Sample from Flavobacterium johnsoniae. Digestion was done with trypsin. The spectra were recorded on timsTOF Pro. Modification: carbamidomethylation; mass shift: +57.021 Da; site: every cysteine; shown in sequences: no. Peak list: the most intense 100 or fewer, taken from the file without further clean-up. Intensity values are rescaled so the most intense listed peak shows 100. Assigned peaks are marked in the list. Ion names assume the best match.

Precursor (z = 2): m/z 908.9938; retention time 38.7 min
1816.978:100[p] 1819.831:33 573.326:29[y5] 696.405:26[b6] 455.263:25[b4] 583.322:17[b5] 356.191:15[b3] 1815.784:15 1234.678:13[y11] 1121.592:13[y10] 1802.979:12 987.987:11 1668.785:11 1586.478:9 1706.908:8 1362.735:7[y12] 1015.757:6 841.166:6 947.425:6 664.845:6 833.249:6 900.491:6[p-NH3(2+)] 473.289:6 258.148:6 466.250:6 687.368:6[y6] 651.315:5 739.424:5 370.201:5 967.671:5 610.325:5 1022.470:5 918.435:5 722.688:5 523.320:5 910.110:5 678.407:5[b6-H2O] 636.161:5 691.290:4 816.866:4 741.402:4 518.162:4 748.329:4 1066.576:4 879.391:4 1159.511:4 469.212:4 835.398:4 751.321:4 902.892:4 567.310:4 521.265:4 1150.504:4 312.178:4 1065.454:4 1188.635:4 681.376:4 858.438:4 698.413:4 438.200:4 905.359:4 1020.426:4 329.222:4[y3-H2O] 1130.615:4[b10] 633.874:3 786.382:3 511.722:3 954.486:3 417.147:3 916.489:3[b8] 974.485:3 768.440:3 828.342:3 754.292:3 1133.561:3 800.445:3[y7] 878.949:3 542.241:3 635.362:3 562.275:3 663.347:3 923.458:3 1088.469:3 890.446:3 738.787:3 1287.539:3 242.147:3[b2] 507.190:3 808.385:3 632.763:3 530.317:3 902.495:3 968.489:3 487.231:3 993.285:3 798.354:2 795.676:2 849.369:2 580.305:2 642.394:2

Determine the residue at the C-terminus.
Lysine (K).

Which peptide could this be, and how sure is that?
IQNVQLGYTLNPEISK, 99%

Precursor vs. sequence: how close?
Using the theoretical m/z of 908.9938, one obtains an error of 0.0 ppm.

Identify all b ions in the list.
b2, b3, b4, b5, b6, b8 and b10.